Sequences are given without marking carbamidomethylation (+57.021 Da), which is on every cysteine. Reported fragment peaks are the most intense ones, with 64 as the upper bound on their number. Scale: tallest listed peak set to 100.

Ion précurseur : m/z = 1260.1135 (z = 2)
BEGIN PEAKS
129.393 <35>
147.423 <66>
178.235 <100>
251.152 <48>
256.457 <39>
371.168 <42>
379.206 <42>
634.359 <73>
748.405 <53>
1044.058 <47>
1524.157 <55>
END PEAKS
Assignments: 634.359 (y5); 748.405 (y6); 251.152 (b2); 379.206 (b3)
Call: LHQYIQEM[Oxidation]DEQIQVNPQYVK, probability 60%
Precursor neutral mass: 2518.212 Da

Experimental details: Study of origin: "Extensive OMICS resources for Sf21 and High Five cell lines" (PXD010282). Species listed for the study: Spodoptera frugiperda and Trichoplusia ni. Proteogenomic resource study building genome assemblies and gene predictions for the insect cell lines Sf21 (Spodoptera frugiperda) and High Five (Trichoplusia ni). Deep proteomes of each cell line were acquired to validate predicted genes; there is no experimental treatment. The sample: strain: High Five; material: cells; extract: tryptic peptides, high pH reversed-phase prefractionated; method: MaxQuant Andromeda peak list, HCD FTMS. Protease used: trypsin. Fragments with a clear isotope pattern were recalculated as singly charged ions.